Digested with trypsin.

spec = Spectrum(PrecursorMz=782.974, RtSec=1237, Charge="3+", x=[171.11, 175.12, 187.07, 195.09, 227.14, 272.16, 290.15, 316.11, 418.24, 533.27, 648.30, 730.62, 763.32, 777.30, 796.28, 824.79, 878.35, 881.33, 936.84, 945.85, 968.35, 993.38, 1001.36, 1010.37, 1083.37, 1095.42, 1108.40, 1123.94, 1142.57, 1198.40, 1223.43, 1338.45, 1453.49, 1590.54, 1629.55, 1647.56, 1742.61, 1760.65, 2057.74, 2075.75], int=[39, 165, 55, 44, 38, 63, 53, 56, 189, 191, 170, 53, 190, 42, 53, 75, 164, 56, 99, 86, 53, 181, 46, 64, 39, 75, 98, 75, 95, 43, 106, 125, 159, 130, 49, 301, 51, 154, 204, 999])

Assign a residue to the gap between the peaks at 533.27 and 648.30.
The difference is 115.03, which corresponds to aspartate (D), residue mass 115.03.

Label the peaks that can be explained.
175.12 y1; 290.15 y2; 418.24 y3; 533.27 y4; 648.30 y5; 763.32 y6; 878.35 y7; 993.38 y8; 1108.40 y9; 1223.43 y10; 1338.45 y11; 1453.49 y12; 1590.54 y13; 1647.56 y14; 1760.65 y15; 2075.75 y18; 272.16 b3; 1629.55 y14-H2O; 936.84 y16-NH3^2; 1001.36 y17-NH3^2; 777.30 p-NH3^3; 171.11 int GL; 187.07 int GE; 195.09 int GH; 316.11 int GEE

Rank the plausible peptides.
{"TGLGEELGHDDDDDDDDDKDR": 0.99}

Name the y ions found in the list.
y1, y2, y3, y4, y5, y6, y7, y8, y9, y10, y11, y12, y13, y14, y15 and y18.